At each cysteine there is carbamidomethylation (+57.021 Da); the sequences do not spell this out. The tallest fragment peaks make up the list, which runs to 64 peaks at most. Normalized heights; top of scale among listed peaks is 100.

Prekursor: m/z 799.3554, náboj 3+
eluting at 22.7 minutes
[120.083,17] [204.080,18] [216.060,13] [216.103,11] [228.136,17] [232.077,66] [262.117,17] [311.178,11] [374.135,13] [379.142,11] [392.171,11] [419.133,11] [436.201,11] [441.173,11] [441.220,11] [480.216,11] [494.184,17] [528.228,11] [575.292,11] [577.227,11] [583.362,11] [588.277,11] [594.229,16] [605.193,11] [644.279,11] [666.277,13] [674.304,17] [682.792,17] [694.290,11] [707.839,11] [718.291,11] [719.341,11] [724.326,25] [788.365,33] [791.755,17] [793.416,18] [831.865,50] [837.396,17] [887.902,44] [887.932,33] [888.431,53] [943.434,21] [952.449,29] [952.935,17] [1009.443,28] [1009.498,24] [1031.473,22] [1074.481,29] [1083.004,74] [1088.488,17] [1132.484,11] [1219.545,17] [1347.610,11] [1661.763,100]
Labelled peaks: [(1661.763, "y14"), (1083.004, "y18++"), (232.077, "b2"), (888.431, "y15++ iso1"), (887.932, "y15++"), (952.449, "y16++"), (1074.481, "y18-NH3++"), (1031.473, "b18++"), (943.434, "y16-H2O++"), (204.080, "a2"), (120.083, "immonium F"), (228.136, "int. QV"), (674.304, "y11++"), (1219.545, "y10"), (379.142, "b3"), (436.201, "y3"), (718.291, "b6-NH3"), (1347.610, "y11")]
Assignment: ACFNELSQVQSTGHLCQTCR, probability 0.99
Mods: only the fixed ones
Elemental formula: C96H154N32O34S3
Monoisotopic mass: 2395.0467 Da
Precursor error: -1.0 ppm
Share of listed intensity explained: 48%
Order taken from the database: A1-C2, S7-V9, S11-Q17, C19-R20

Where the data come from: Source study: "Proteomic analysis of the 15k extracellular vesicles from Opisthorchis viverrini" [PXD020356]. The sample was taken from Opisthorchis viverrini. Conditions of this sample: material: extracellular vesicles pelleting at 15,000 g (microvesicles); extract: EV cargo (luminal) proteins. Protein digestion was performed with trypsin. Instrument | TripleTOF 6600.